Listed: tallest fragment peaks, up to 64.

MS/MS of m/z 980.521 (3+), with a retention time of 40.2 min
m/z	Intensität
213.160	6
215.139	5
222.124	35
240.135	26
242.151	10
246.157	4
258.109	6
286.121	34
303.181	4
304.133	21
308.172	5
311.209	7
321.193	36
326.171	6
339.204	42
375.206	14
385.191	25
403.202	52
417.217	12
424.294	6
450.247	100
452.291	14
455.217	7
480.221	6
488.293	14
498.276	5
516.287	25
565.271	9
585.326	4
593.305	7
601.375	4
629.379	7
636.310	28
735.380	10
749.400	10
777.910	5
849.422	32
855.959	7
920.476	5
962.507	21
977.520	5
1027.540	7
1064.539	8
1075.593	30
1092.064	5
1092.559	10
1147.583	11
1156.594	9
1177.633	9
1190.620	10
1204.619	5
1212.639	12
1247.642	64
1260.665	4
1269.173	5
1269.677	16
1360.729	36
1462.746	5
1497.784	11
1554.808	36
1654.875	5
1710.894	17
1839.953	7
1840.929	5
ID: M(+15.99)K(+27.99)VILQETLEGVGHLGDLINVADGFAR (confidence 80%) / (+27.99)-M(+15.99)KVILQETLEGVGHLGDLINVADGFAR (confidence 10%)
From protein: Large ribosomal subunit protein bL9 (rplI, A0A0K2G6G8); Protein positions: 1-27; Neutral mass: 2938.541 Da
Ions assigned, taking the likeliest candidate: y4 at 450.25, y12 at 1247.64, b3 at 403.20, b3-CH4SO at 339.20, y13 at 1360.73, y15 at 1554.81, b2-H2O at 286.12, y8 at 849.42, y10 at 1075.59, y6 at 636.31, b2-CH4SO at 240.14, b3-H2O at 385.19, b4 at 516.29, y9 at 962.51, b2 at 304.13, y17 at 1710.89, a3 at 375.21, a4 at 488.29, b4-CH4SO at 452.29, y23++ at 1212.64, y14 at 1497.78, y22-NH3++ at 1147.58, y11 at 1190.62, y21++ 13C at 1092.56, y14++ at 749.40, y7 at 735.38, LQ internal at 242.15, y5 at 565.27, y17++ at 855.96, y18 at 1839.95, y20++ at 1027.54, b5 at 629.38, QE internal at 258.11, VI internal at 213.16, GHL internal at 308.17, y21++ at 1092.06, b4-H2O at 498.28, y24++ at 1269.17, y18++ at 920.48, y15++ at 777.91, TL internal at 215.14, y24-NH3++ at 1260.67, a5 at 601.38, y2 at 246.16

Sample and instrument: The sample was obtained from Nitrospira moscoviensis. Sample details: strain: M-1; genome: NZ_CP011801.1; material: cells; medium: NOB mineral salts medium with nitrite; setting: membrane bioreactor, steady state; extract: membrane protein fraction (DDM solubilised). Peptides were produced with trypsin as the protease. Analysis was carried out on Q Exactive.